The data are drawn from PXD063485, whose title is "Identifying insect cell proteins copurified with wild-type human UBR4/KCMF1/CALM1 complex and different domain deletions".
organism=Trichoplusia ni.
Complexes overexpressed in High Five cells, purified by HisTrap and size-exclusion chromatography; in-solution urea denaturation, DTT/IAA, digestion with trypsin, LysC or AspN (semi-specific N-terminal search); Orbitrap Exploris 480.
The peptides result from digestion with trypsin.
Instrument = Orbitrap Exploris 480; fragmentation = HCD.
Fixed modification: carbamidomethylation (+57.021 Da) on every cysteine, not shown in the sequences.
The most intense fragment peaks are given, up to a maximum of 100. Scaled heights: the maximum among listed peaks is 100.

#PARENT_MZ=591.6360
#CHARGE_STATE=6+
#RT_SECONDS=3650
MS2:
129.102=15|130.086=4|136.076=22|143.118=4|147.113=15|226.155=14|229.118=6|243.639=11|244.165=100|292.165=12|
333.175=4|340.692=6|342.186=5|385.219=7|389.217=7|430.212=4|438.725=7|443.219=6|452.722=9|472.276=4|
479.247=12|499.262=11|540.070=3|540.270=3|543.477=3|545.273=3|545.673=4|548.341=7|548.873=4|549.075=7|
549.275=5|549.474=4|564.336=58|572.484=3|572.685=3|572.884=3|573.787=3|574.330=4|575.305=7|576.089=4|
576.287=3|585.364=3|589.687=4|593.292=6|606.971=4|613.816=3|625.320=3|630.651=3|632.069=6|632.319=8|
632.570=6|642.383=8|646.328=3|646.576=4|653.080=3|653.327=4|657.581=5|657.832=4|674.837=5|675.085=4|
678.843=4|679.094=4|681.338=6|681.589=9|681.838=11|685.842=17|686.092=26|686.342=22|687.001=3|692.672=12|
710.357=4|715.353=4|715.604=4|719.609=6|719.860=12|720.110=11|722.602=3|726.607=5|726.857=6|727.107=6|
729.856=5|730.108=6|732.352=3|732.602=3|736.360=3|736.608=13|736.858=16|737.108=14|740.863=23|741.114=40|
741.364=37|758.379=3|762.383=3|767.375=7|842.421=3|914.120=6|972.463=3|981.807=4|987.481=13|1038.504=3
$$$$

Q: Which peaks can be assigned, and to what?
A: y1 +K at 147.113, y2 +P at 244.165, y4 +ID at 472.276, y5 +I at 585.364, y6 +G at 642.383, b3 +RLD at 385.219, b4 +N at 499.262, b6 +PN at 710.357, b7 +G at 767.375, b8^2 +H at 452.722, b10^2 +IE at 573.787, b16^3 at 606.971, b17^3 +A at 630.651, b19^2 +AD at 1038.504, b19^3 at 692.672, b23^3 at 842.421, b25^3 +TN at 914.120, b27^3 +YG at 987.481, y1-H2O at 129.102, y1-NH3 at 130.086, y2-H2O at 226.155, imm. Y at 136.076

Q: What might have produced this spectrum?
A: RLDNPNGHIESCRGIVAADGRVHTNYGIIDPK
How sure: high
Runners-up: -

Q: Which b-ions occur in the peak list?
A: b3, b4, b6, b7, b8, b10, b16, b17, b19, b23, b25 and b27.

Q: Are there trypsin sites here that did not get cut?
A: 3, C-terminal to R1, R13 and R21.

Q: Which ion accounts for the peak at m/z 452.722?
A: The peak at m/z 452.722 is b8^2: the first 8 residues (RLDNPNGH), charge 2+.

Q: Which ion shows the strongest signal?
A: For m/z 244.165, the assignment is y2: the last 2 residues (PK), charge 1+.